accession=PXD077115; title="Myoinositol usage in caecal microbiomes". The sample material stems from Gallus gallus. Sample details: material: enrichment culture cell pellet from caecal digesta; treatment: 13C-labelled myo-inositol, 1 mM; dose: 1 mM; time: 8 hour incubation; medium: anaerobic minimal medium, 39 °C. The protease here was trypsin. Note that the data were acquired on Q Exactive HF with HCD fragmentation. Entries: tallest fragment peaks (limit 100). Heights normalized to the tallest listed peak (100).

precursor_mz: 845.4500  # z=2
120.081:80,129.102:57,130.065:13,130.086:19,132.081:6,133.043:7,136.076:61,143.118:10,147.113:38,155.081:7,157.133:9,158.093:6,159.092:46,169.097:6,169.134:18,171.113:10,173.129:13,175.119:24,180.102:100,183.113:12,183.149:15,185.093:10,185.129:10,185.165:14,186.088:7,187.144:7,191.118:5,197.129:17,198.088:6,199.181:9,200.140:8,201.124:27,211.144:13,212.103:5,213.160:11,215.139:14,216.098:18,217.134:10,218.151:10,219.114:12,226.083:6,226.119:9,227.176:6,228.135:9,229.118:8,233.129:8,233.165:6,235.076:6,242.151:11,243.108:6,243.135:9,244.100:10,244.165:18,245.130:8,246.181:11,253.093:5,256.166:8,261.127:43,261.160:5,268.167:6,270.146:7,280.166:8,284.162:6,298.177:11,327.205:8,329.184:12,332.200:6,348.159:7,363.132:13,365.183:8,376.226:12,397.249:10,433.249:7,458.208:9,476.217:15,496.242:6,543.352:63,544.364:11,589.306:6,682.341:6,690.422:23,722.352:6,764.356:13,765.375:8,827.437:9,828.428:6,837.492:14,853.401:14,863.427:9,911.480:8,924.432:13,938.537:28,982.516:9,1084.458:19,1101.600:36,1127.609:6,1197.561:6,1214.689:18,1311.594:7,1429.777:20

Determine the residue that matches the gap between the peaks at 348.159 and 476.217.
The match is glutamine (Q): gap 128.058, residue mass 128.059.

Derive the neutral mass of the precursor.
1688.885 Da; that is (m/z − 1.00728) times 2.

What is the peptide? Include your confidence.
IM(ox)SQLYTFFPSIVK
ID confidence: 0.99

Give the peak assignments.
- 120.081: imm F
- 129.102: y1-H2O
- 130.086: y1-NH3
- 136.076: imm Y
- 147.113: y1
- 197.129: b2-CH4SO
- 233.129: a2
- 246.181: y2
- 261.127: b2
- 280.166: int. PSI-H2O
- 284.162: b3-CH4SO
- 298.177: int. PSI
- 329.184: int. SQL
- 348.159: b3
- 363.132: int. M(ox)SQ
- 397.249: int. PSIV
- 458.208: b4-H2O
- 476.217: b4
- 543.352: y5
- 589.306: b5
- 690.422: y6
- 837.492: y7
- 938.537: y8
- 1101.600: y9
- 1214.689: y10
- 1429.777: y12

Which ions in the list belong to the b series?
b2, b3, b4 and b5.

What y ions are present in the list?
y1, y2, y5, y6, y7, y8, y9, y10 and y12.

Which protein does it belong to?
CP2J2 protein (A0A8V1A6M7), residues 218 to 231.

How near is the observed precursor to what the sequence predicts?
Expected m/z 845.4497; deviation +0.4 ppm.